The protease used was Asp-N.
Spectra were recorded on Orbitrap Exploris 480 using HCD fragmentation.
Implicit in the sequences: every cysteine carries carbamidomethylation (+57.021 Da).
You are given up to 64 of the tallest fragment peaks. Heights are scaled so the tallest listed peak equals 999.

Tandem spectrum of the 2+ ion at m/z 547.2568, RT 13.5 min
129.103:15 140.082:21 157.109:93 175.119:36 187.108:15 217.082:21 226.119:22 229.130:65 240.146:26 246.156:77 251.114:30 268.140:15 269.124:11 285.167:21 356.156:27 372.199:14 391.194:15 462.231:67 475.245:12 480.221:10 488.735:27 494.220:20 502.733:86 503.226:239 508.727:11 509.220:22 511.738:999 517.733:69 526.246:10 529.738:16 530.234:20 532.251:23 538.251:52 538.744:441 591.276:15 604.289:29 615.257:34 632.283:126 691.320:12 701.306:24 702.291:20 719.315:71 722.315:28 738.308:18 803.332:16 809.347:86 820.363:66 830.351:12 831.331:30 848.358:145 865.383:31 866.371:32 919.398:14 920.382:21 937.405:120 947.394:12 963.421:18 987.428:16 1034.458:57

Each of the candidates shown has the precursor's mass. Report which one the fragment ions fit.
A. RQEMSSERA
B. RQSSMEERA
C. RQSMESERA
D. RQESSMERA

Option C, RQSMESERA.

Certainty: 99%
Peak identities:
m/z 217.082: internal ES
m/z 229.130: y2-NH3
m/z 246.156: y2
m/z 268.140: b2-NH3
m/z 285.167: b2
m/z 372.199: b3
m/z 462.231: y4
m/z 494.220: b8-NH3^2
m/z 502.733: b8^2
m/z 538.251: parent-H2O^2
m/z 538.744: parent-NH3^2
m/z 591.276: y5
m/z 604.289: a5
m/z 615.257: b5-NH3
m/z 632.283: b5
m/z 691.320: a6
m/z 701.306: b6-H2O
m/z 702.291: b6-NH3
m/z 719.315: b6
m/z 722.315: y6
m/z 809.347: y7
m/z 820.363: a7
m/z 830.351: b7-H2O
m/z 831.331: b7-NH3
m/z 848.358: b7
m/z 919.398: y8-H2O
m/z 920.382: y8-NH3
m/z 937.405: y8
m/z 987.428: b8-NH3